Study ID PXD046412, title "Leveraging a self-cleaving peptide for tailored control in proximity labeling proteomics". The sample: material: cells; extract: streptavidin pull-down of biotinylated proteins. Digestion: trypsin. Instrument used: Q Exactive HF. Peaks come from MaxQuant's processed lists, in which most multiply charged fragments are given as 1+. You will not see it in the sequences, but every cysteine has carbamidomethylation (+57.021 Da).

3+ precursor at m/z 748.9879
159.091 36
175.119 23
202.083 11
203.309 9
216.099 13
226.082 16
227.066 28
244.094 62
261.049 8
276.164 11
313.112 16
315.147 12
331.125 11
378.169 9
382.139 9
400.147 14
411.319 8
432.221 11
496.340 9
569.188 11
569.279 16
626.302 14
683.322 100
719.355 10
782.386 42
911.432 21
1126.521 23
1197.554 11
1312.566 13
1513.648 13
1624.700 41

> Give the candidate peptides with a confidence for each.
DQSSWQNSDASQEVGGHQER
Estimated confidence: high, 99%

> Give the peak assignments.
159.09 [imm W], 175.12 [y1], 202.08 [NS internal], 216.10 [a2], 226.08 [b2-H2O], 227.07 [b2-NH3], 244.09 [b2], 313.11 [b3-H2O], 315.15 [WQ internal], 331.13 [b3], 400.15 [b4-H2O], 432.22 [y3], 569.28 [y4], 626.30 [y5], 683.32 [y6], 782.39 [y7], 911.43 [y8], 1126.52 [y10], 1197.55 [y11], 1513.65 [y14], 1624.70 [y15-NH3]

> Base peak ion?
The identity of the m/z 683.322 peak is y6: the last 6 residues (GGHQER), charge 1+.

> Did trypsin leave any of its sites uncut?
Missed sites: 0.

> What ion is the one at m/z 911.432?
The signal at m/z 911.432 corresponds to y8, namely the last 8 residues (EVGGHQER), charge 1+.

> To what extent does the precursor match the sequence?
The calculated m/z comes out at 748.9882, for an error of -0.4 ppm.